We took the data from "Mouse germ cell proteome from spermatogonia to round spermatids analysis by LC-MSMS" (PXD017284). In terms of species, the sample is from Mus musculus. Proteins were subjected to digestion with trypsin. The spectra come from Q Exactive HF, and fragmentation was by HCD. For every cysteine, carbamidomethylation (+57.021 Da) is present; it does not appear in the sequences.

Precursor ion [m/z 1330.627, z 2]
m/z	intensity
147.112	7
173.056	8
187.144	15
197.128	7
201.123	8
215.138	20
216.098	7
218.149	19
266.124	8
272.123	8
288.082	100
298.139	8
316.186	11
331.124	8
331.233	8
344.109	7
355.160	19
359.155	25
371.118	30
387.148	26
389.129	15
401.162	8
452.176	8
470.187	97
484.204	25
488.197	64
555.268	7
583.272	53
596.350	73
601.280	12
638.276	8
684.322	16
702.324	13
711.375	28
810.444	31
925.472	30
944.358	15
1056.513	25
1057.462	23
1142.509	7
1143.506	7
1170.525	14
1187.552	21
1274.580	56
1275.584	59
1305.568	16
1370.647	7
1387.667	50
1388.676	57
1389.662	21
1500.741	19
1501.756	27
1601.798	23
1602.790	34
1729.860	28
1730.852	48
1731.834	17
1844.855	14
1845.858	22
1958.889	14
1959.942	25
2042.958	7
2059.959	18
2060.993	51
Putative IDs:
#1 DGDVTITNDGATILSMMDVDHQIAK | 0.99
Calculated mass: 2659.2469 Da | Matched intensity: 77% | Bonds covered: 20 of 24 | Precursor neutral mass: 2659.239 Da
Labelled peaks:
147.112,y1
173.056,b2
187.144,int TI-CO
197.128,int TI-H2O
201.123,y2-NH3
215.138,int TI
216.098,int TN
218.149,y2
266.124,int HQ
272.123,int GDV
288.082,b3
316.186,int TIT
331.124,int TND
331.233,y3
359.155,a4
387.148,b4
470.187,b5-H2O
488.197,b5
583.272,b6-H2O
596.350,y5
601.280,b6
684.322,b7-H2O
702.324,b7
711.375,y6
810.444,y7
925.472,y8
1056.513,y9
1170.525,y10-NH3
1187.552,y10
1274.580,y11
1275.584,y11 iso1
1370.647,y12-NH3
1387.667,y12
1388.676,y12 iso1
1500.741,y13
1501.756,y13 iso1
1601.798,y14
1602.790,y14 iso1
1729.860,y16
1730.852,y16 iso1
2042.958,y19-NH3
2059.959,y19